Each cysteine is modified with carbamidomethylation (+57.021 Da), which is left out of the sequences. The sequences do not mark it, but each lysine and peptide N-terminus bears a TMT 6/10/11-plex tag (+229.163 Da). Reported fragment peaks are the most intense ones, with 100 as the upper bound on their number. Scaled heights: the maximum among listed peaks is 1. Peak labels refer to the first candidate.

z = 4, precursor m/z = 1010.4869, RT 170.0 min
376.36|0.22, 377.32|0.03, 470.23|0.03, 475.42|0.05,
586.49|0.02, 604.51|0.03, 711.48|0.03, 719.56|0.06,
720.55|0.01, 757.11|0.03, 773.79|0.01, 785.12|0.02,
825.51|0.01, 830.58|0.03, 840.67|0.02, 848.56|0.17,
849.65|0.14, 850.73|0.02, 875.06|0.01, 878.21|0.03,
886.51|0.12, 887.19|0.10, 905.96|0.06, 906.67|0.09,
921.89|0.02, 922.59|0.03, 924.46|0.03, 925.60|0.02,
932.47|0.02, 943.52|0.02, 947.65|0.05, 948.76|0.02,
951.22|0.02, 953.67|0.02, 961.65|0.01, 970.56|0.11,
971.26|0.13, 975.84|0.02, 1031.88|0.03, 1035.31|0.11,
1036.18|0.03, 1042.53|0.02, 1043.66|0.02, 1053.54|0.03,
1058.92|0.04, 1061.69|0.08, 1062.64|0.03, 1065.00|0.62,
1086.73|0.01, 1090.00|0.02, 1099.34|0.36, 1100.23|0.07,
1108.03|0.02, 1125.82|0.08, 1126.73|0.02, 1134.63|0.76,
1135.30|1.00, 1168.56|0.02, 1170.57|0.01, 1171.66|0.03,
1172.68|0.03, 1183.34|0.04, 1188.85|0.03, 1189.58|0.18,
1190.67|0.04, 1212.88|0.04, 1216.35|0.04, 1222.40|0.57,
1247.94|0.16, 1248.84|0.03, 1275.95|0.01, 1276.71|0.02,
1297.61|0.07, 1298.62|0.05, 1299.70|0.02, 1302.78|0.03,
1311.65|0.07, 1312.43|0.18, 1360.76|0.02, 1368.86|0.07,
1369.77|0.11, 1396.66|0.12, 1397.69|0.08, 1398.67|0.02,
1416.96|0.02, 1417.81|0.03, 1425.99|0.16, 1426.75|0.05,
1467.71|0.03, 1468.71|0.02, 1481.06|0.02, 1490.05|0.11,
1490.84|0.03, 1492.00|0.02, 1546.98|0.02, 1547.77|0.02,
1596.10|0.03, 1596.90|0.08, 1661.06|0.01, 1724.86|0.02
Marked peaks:
m/z 376.36: y1
m/z 377.32: y1 M+1
m/z 475.42: y2
m/z 604.51: y3
m/z 719.56: y4
m/z 720.55: y4 M+1
m/z 830.58: y5-H2O
m/z 848.56: y5
m/z 886.51: y14^2
m/z 947.65: y6
m/z 948.76: y6 M+1
m/z 970.56: b15^2 or y24^3
m/z 1035.31: b16^2
m/z 1061.69: y7
m/z 1062.64: y7 M+1
m/z 1099.34: b17^2
m/z 1125.82: b18-H2O^2
m/z 1134.63: b18^2
m/z 1172.68: y8-NH3
m/z 1183.34: b19^2
m/z 1189.58: y8
m/z 1190.67: y8 M+1
m/z 1247.94: b20^2
m/z 1302.78: y9
m/z 1311.65: b22^2
m/z 1417.81: y10
m/z 1425.99: b24^2
m/z 1490.05: b25^2
Rank 1: TFPPEEEAETHAELEEQAPEGADIQNVEDEVK
Assignment confidence: 99%
Monoisotopic mass: 4037.9271 Da
Error: -2.1 ppm
Intensity explained: 40%
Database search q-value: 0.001
Protein's organism: Mus musculus
Residues whose order the peaks leave open: T1-E16, G21-A22

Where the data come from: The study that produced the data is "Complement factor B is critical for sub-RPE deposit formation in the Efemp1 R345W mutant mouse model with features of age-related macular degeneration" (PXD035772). Source species: Mus musculus. Enzymatic digestion was performed using trypsin. The instrument in this experiment was Orbitrap Fusion Lumos; ions were fragmented by CID. Fragment m/z values are accurate only to about 0.5.